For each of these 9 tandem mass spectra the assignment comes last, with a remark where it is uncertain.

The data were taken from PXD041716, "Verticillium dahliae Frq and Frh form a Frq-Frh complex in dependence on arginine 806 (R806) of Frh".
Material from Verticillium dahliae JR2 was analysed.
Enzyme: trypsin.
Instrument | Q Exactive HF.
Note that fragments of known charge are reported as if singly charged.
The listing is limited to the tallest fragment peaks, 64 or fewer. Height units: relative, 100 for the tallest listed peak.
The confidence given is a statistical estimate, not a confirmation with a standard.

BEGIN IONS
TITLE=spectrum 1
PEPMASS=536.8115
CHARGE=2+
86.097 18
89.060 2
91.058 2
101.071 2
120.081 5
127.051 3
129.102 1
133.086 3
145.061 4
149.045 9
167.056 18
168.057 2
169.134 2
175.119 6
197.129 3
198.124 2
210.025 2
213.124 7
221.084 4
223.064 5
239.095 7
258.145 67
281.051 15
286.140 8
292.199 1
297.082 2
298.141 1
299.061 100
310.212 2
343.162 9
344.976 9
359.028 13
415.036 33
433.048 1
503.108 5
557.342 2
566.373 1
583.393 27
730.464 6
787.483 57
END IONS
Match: (cam)-DIGFPVIVR
Estimated probability: 0.50
Also possible: D(cam)IGFPVIVR, 0.05
Assigned peaks for the first candidate:
- 175.119: y1
- 583.393: y5
- 292.199: y5 2+
- 730.464: y6
- 787.483: y7
- 286.140: b2
- 343.162: b3
- 566.373: y5-NH3
- 145.061: a1
- 258.145: a2
- 169.134: int(PV-CO)
- 197.129: int(PV)
- 310.212: int(PVI)
- 86.097: immonium L/I
- 120.081: immonium F

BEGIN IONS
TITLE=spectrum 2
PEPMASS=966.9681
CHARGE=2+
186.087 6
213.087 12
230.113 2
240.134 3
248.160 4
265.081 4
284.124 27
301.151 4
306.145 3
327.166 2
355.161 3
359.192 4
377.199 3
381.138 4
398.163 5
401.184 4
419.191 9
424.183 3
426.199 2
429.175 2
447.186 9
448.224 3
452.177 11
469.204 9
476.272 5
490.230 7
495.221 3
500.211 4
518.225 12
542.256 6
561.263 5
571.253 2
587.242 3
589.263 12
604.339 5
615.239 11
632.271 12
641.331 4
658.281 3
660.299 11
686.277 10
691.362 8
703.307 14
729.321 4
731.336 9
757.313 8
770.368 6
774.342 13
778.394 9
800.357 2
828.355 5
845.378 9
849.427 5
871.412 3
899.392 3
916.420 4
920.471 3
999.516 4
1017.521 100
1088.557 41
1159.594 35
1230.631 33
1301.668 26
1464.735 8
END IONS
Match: ANPDAYAAAAPAASSGAVETK
Estimated probability: 0.98
Also possible: n/a
Bonds covered: 15 of 20
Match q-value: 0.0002
From protein: 60S acidic ribosomal protein P0 (BJF96_g2166, A0A2J8DVM1)
Protein's organism: Verticillium dahliae
Assigned peaks:
- 248.160: y2
- 377.199: y3
- 476.272: y4
- 691.362: y7
- 778.394: y8
- 849.427: y9
- 920.471: y10
- 1017.521: y11
- 1088.557: y12
- 1159.594: y13
- 1230.631: y14
- 1301.668: y15
- 1464.735: y16
- 186.087: b2
- 398.163: b4
- 469.204: b5
- 632.271: b6
- 703.307: b7
- 774.342: b8
- 845.378: b9
- 916.420: b10
- 359.192: y3-H2O
- 999.516: y11-H2O
- 381.138: b4-NH3
- 452.177: b5-NH3
- 615.239: b6-NH3
- 686.277: b7-NH3
- 757.313: b8-NH3
- 828.355: b9-NH3
- 899.392: b10-NH3
- 213.087: int(PD)
- 230.113: int(AAS)
- 240.134: int(AAP)
- 284.124: int(PDA)
- 306.145: int(AYA)
- 327.166: int(PAAS)
- 447.186: int(PDAY)
- 518.225: int(PDAYA)
- 589.263: int(PDAYAA)

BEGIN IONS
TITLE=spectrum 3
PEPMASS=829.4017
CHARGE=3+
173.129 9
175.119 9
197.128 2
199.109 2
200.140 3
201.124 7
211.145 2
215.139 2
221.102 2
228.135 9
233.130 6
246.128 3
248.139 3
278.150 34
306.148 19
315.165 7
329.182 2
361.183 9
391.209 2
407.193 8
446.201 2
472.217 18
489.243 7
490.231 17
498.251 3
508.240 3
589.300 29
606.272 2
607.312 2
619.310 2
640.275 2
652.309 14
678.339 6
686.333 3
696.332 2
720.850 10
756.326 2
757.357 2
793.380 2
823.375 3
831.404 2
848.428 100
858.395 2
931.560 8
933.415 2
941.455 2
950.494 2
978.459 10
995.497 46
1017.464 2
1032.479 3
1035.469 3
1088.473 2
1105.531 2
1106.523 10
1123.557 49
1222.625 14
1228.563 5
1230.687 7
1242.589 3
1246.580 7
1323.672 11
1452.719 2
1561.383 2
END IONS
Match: (cam)-TFTTVADNQQTVQFPVYQGER
Estimated probability: 0.65
Also possible: n/a
Assigned peaks:
- 175.119: y1
- 361.183: y3
- 489.243: y4
- 652.309: y5
- 848.428: y7
- 995.497: y8
- 498.251: y8 2+
- 1123.557: y9
- 1222.625: y10
- 1323.672: y11
- 306.148: b2
- 407.193: b3
- 508.240: b4
- 607.312: b5
- 793.380: b7
- 1035.469: b9
- 472.217: y4-NH3
- 831.404: y7-NH3
- 1106.523: y9-NH3
- 490.231: b4-H2O
- 589.300: b5-H2O
- 1017.464: b9-H2O
- 1246.580: b11-H2O
- 278.150: a2
- 173.129: int(TV-CO)
- 197.128: int(PV)
- 200.140: int(VQ-CO)
- 201.124: int(TV)
- 228.135: int(VQ)
- 329.182: int(QTV)

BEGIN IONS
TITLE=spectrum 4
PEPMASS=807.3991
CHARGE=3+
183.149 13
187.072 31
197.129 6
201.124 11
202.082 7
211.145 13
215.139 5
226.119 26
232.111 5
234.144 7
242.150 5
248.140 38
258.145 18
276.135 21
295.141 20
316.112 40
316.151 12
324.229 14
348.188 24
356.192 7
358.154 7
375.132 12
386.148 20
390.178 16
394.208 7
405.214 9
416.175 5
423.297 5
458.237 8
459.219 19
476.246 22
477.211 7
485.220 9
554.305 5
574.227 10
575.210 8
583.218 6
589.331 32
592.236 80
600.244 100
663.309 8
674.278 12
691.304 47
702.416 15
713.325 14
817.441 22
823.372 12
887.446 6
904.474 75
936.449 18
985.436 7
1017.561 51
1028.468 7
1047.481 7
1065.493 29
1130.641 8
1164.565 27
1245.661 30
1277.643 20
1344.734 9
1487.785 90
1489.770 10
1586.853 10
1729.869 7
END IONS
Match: (cam)-AFNSDVPQC(cam)VDILSDILQNSK
Estimated probability: 0.75
Also possible: n/a
Assigned peaks:
- 234.144: y2
- 348.188: y3
- 476.246: y4
- 589.331: y5
- 702.416: y6
- 817.441: y7
- 904.474: y8
- 1017.561: y9
- 1130.641: y10
- 1245.661: y11
- 1344.734: y12
- 1729.869: y15
- 276.135: b2
- 390.178: b3
- 477.211: b4
- 592.236: b5
- 691.304: b6
- 458.237: y4-H2O
- 459.219: y4-NH3
- 887.446: y8-NH3
- 574.227: b5-H2O
- 575.210: b5-NH3
- 674.278: b6-NH3
- 248.140: a2
- 663.309: a6
- 197.129: int(VP)
- 201.124: int(LS)
- 202.082: int(NS)
- 226.119: int(PQ)
- 242.150: int(LQ)
- 316.151: int(LSD)
- 356.192: int(LQN)
- 375.132: int(C(cam)VD)
- 386.148: int(PQC(cam))
- 416.175: int(NSDV)
- 485.220: int(VPQC(cam))
- 600.244: int(PQC(cam)VD)
- 713.325: int(PQC(cam)VDI)

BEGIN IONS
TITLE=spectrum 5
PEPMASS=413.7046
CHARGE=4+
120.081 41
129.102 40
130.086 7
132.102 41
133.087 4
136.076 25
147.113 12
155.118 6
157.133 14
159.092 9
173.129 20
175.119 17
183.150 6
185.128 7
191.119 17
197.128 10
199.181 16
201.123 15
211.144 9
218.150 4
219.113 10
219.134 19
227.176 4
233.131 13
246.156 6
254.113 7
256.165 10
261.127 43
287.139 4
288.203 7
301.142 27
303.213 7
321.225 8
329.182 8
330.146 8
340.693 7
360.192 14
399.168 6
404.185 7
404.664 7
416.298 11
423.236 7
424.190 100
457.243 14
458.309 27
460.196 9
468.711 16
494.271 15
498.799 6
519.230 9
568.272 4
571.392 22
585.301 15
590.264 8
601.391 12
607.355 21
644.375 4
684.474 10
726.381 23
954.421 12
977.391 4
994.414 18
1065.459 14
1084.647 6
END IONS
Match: NKLNDLEEALQQAK plus a calcium ion in place of two protons (+37.947 Da), site not determined
Estimated probability: 0.40
Also possible: n/a
Assigned peaks:
- 147.113: y1
- 218.150: y2
- 954.421: y8
- 585.301: b5
- 994.414: b8
- 1065.459: b9
- 129.102: y1-H2O
- 130.086: y1-NH3
- 201.123: y2-NH3
- 329.182: y3-NH3
- 457.243: y4-NH3
- 468.711: y8-H2O 2+
- 568.272: b5-NH3
- 340.693: b6-H2O 2+
- 424.190: b7-H2O 2+
- 977.391: b8-NH3

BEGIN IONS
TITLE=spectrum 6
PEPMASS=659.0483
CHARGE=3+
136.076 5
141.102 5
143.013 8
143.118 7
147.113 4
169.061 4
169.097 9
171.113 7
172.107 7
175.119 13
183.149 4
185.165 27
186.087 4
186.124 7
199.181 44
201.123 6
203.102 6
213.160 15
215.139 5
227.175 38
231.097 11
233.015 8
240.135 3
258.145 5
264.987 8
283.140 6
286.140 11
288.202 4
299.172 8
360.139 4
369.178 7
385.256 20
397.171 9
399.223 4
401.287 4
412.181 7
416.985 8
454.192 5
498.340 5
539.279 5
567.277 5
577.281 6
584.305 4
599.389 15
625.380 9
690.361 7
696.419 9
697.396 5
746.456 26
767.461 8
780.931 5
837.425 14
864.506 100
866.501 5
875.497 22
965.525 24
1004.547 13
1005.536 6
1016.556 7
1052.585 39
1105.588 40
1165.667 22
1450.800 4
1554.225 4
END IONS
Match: LLIGQN(deam)GILSTPAASHIIR
Estimated probability: 0.95
Also possible: n/a
Bonds covered: 11 of 18
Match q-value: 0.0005
From protein: Phosphoglucomutase (BJF96_g7742, A0A2J8FEV0)
Protein's organism: Verticillium dahliae
Assigned peaks:
- 175.119: y1
- 288.202: y2
- 401.287: y3
- 625.380: y5
- 696.419: y6
- 864.506: y8
- 1052.585: y10
- 1165.667: y11
- 1450.800: y14
- 227.175: b2
- 697.396: b7
- 780.931: y15-H2O 2+
- 199.181: a2
- 240.135: int(PAA)
- 286.140: int(N(deam)GI)
- 299.172: int(IGQ)
- 399.223: int(N(deam)GIL)

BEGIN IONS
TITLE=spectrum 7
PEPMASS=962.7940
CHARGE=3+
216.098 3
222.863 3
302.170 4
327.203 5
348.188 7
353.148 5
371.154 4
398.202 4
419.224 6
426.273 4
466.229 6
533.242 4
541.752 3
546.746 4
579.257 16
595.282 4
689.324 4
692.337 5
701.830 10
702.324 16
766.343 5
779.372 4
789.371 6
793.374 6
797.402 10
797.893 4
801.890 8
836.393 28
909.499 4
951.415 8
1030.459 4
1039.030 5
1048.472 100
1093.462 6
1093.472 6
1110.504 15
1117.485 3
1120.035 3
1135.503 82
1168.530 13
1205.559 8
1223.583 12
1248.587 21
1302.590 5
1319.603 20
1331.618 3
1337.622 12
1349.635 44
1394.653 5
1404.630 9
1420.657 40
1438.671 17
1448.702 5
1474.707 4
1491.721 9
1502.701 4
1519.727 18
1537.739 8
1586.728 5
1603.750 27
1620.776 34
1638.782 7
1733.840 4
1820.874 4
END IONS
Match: QTDHIGHTGYINTVTISPDGSLC(cam)ASGGK
Estimated probability: 0.98
Also possible: n/a
Bonds covered: 17 of 27
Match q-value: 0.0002
From protein: Uncharacterized protein (BJF96_g993, A0A2J8FT54)
Protein's organism: Verticillium dahliae
Assigned peaks:
- 348.188: y4
- 419.224: y5
- 579.257: y6
- 692.337: y7
- 779.372: y8
- 836.393: y9
- 951.415: y10
- 1048.472: y11
- 1135.503: y12
- 1248.587: y13
- 1349.635: y14
- 1448.702: y15
- 595.282: b5
- 789.371: b7
- 1110.504: b10
- 1223.583: b11
- 1337.622: b12
- 1438.671: b13
- 1537.739: b14
- 1638.782: b15
- 1030.459: y11-H2O
- 1117.485: y12-H2O
- 1331.618: y14-H2O
- 1093.472: b10-NH3
- 546.746: b10-H2O 2+
- 1205.559: b11-H2O
- 1319.603: b12-H2O
- 1420.657: b13-H2O
- 1519.727: b14-H2O
- 1620.776: b15-H2O
- 1820.874: b17-H2O
- 216.098: int(NT)
- 302.170: int(TVT)

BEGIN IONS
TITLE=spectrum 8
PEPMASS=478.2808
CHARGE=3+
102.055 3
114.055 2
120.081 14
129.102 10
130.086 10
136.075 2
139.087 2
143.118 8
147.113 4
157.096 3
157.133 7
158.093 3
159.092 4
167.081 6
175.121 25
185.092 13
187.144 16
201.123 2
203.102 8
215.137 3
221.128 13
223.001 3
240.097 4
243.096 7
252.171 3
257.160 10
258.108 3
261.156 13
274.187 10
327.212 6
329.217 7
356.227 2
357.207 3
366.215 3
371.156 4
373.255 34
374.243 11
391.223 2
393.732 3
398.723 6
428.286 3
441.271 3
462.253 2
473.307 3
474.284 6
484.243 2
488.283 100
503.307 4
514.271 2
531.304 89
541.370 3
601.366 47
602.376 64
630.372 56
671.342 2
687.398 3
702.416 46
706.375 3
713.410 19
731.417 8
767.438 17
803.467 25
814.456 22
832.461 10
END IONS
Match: (cam)-RLFGVTTLDVVR
Estimated probability: 0.70
Also possible: n/a
Assigned peaks:
- 175.121: y1
- 274.187: y2
- 373.255: y3
- 488.283: y4
- 601.366: y5
- 702.416: y6
- 803.467: y7
- 327.212: b2
- 474.284: b3
- 531.304: b4
- 630.372: b5
- 731.417: b6
- 366.215: b6 2+
- 832.461: b7
- 158.093: y1-NH3
- 257.160: y2-NH3
- 356.227: y3-NH3
- 514.271: b4-NH3
- 713.410: b6-H2O
- 357.207: b6-H2O 2+
- 814.456: b7-H2O
- 503.307: a4
- 602.376: a5
- 129.102: int(GV-CO)
- 157.096: int(GV)
- 185.092: int(TT-H2O)
- 187.144: int(TL-CO)
- 201.123: int(VT)
- 203.102: int(TT)
- 215.137: int(TL)
- 120.081: immonium F

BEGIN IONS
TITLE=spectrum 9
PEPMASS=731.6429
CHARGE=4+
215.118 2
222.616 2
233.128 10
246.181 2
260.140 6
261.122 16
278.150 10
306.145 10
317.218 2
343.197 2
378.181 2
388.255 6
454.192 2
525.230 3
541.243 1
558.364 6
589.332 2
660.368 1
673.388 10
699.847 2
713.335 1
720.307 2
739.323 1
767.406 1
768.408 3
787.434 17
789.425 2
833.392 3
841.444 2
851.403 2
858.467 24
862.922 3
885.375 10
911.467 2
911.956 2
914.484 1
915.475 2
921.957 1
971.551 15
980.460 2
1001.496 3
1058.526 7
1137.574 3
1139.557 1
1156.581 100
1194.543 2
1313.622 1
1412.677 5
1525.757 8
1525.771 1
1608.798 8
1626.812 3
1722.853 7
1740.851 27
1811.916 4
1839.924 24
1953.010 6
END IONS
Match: VKDFVAENDGHTVITNVLIANN(deam)GIAAVK
Estimated probability: 0.98
Also possible: n/a
Bonds covered: 17 of 27
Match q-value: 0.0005
Assigned peaks:
- 246.181: y2
- 317.218: y3
- 388.255: y4
- 558.364: y6
- 673.388: y7
- 787.434: y8
- 858.467: y9
- 971.551: y10
- 343.197: b3
- 589.332: b5
- 660.368: b6
- 1313.622: b12
- 1412.677: b13
- 1525.771: b14
- 1626.812: b15
- 1740.851: b16
- 1839.924: b17
- 1953.010: b18
- 841.444: y9-NH3
- 1194.543: b11-H2O
- 1608.798: b15-H2O
- 1722.853: b16-H2O
- 911.467: b17-H2O 2+
- 911.956: b17-NH3 2+